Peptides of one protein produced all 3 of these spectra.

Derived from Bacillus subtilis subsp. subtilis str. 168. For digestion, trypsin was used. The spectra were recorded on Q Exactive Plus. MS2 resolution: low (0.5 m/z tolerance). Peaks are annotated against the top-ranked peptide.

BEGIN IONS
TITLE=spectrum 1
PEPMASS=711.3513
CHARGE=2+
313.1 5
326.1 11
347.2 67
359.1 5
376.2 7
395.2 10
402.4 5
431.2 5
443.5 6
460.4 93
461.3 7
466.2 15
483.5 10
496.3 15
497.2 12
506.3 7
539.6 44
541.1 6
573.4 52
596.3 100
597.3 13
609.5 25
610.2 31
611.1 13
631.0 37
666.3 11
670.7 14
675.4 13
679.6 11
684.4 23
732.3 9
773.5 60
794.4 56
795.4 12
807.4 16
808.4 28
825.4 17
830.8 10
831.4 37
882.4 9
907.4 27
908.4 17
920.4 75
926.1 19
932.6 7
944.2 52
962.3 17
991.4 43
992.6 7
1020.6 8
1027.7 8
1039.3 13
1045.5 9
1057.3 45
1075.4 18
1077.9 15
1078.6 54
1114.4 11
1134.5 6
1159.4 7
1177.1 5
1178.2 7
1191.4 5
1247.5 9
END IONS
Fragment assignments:
  596.3 y(11)^2
  460.4 y(4)
  920.4 y(8)
  347.2 y(3)
  773.5 y(7)
  1078.6 y(10)
  573.4 y(5)
  539.6 y(10)^2
  991.4 y(9)
  831.4 b(8)-H2O
  684.4 y(6)-H2O
  1075.4 b(10)
  962.3 b(9)
  496.3 y(9)^2
  326.1 b(3)-H2O
  1247.5 b(12)
  461.3 y(4)+i
  1191.4 y(11)
  431.2 b(4)
Interpretation: ETLSAM[Oxidation]AEILGDR
Chance of being right: 99%
Runners-up: none found

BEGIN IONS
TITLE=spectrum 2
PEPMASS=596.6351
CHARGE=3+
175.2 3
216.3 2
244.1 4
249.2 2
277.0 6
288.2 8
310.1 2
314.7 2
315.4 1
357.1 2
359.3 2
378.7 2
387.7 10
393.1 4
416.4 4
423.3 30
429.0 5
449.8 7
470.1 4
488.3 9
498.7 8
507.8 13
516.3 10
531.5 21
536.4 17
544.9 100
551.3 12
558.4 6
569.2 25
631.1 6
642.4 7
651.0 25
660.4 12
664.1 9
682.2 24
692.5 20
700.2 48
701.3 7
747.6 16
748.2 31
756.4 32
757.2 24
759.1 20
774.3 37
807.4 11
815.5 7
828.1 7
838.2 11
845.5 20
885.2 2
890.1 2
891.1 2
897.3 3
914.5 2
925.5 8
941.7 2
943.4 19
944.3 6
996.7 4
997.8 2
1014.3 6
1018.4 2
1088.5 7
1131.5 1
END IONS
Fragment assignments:
  544.9 y(9)^2
  700.2 b(7)
  774.3 y(6)
  756.4 y(6)-H2O
  423.3 y(7)^2
  569.2 b(6)-H2O
  651.0 y(11)^2
  531.5 y(4)
  845.5 y(7)
  759.1 y(13)^2
  943.4 b(9)
  660.4 y(5)
  807.4 b(15)^2
  516.3 y(8)^2
  387.7 y(6)^2
  488.3 b(5)
  925.5 b(9)-H2O
  288.2 y(2)
  498.7 b(10)-H2O^2
  815.5 y(14)^2
  701.3 b(7)+i
  1088.5 y(9)
  944.3 b(9)+i
  416.4 y(3)
  244.1 a(3)
  470.1 b(5)-H2O
  175.2 y(1)
  359.3 b(4)
Interpretation: GTISEVIGWANEDQIR
Chance of being right: 99%
Runners-up: none found

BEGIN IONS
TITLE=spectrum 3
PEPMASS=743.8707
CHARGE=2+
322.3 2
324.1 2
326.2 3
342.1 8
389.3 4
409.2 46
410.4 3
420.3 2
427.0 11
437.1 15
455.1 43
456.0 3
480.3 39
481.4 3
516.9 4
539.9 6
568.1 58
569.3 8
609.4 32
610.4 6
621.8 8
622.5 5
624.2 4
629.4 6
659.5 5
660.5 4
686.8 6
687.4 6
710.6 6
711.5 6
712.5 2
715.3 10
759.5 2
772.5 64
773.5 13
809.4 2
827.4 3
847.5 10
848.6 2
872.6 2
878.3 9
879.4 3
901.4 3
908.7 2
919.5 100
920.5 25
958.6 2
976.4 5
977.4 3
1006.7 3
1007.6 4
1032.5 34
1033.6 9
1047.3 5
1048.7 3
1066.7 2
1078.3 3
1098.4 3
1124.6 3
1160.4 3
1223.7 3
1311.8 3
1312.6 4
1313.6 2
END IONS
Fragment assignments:
  919.5 y(7)
  772.5 y(6)
  568.1 b(5)
  409.2 y(3)
  455.1 b(4)
  480.3 y(4)
  1032.5 y(8)
  609.4 y(5)
  920.5 y(7)+i
  437.1 b(4)-H2O
  773.5 y(6)+i
  427.0 a(4)
  715.3 b(6)
  878.3 b(7)
  1033.6 y(8)+i
  569.3 b(5)+i
  342.1 b(3)
  687.4 a(6)
  610.4 y(5)+i
  1312.6 b(11)
  1007.6 b(8)
  516.9 y(8)^2
  410.4 y(3)+i
  901.4 y(7)-H2O
  481.4 y(4)+i
  456.0 b(4)+i
  879.4 b(7)+i
  1313.6 b(11)+i
  324.1 b(3)-H2O
Interpretation: [Gln->pyro-Glu]-QETIIFYEAPHR
Chance of being right: 99%
Runners-up: none found

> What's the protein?
Ribosomal RNA small subunit methyltransferase I (rsmI, P37544).

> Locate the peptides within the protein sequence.
QETIIFYEAPHR (166-177), ETLSAMAEILGDR (180-192), GTISEVIGWANEDQIR (210-225).

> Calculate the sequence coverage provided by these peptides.
Covered: 41 of 292 residues = 14%.